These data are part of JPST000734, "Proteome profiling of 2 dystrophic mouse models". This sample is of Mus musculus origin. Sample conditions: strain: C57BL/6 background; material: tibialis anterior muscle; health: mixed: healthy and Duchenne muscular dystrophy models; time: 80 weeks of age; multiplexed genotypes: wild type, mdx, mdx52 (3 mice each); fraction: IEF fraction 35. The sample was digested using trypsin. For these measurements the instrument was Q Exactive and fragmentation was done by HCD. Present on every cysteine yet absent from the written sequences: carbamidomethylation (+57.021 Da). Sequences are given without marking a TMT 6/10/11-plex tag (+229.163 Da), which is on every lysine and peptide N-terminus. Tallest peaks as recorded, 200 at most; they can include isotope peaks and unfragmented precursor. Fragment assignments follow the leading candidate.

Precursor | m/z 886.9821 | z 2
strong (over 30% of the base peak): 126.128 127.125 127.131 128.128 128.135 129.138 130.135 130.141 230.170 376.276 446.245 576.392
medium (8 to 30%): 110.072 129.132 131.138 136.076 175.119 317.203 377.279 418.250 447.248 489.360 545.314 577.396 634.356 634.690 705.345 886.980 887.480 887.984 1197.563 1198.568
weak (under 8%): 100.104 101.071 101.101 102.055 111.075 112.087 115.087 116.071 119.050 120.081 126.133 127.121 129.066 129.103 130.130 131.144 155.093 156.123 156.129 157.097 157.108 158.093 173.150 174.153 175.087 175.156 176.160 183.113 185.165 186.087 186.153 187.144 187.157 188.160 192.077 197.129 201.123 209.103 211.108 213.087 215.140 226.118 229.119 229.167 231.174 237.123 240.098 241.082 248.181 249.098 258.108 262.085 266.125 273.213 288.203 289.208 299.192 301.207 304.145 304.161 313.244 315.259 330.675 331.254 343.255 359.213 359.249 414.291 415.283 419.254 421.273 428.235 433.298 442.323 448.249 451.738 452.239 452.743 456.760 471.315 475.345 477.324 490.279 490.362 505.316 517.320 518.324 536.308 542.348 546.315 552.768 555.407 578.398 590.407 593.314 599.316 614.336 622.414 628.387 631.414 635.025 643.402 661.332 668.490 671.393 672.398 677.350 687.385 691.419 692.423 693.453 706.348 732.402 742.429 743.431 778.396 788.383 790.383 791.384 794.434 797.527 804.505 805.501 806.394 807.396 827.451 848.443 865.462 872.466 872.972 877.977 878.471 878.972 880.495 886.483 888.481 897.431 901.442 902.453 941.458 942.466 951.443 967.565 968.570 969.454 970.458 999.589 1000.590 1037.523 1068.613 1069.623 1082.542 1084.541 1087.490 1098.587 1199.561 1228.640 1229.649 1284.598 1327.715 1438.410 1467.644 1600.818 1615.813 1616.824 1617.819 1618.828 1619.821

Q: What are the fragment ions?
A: y1 +K (376.28); y2 +L (489.36); y3 +S (576.39); y4 +D (691.42); y5 +L (804.51); y6 +Y (967.57); y7 +T (1068.61); y8 +C (1228.64); y9 +V (1327.72); b1 +S (317.20); b2 +E (446.25); b3 +V (545.31); b4 +C (705.35); b5 +T (806.39); b6 +Y (969.45); b7 +L (1082.54); b8 +D (1197.56); b9 +S (1284.60); y1-NH3 (359.25); b2-H2O (428.24); b5-H2O (788.38); b6-H2O (951.44); a1 (289.21); a2 (418.25); a3 (517.32); a4 (677.35); a5 (778.40); a6 (941.46); precursor-H2O 2+ (877.98); precursor-NH3 2+ (878.47); precursor 2+ (886.98); int SL-H2O (183.11); int SL (201.12); int EV-H2O (211.11); int EV (229.12); int CT (262.09); Imm-E (102.06); Imm-Y (136.08); tag ion (230.17); tag reporter (126.13); tag reporter (126.13); tag reporter (127.12); tag reporter (127.13); tag reporter (127.13); tag reporter (128.13); tag reporter (128.14); tag reporter (129.13); tag reporter (129.14); tag reporter (130.13); tag reporter (130.14); tag reporter (130.14); tag reporter (131.14); tag reporter (131.14); tag ion 13C (231.17); y1 13C (377.28); a2 13C (419.25); b2 13C (447.25); b2 13C2 (448.25); y2 13C (490.36); a3 13C (518.32); b3 13C (546.32); y3 13C (577.40); y3 13C2 (578.40); y4 13C (692.42); b4 13C (706.35); y5 13C (805.50); b5 13C (807.40); precursor-NH3 2+ 13C (878.97); precursor 2+ 13C (887.48); precursor 2+ 13C2 (887.98); precursor 2+ 13C3 (888.48); a6 13C (942.47); y6 13C (968.57); b6 13C (970.46); y7 13C (1069.62); b8 13C (1198.57); y8 13C (1229.65)

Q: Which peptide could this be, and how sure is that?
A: SEVCTYLDSLK, 0.99

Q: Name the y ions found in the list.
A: y1, y2, y3, y4, y5, y6, y7, y8 and y9.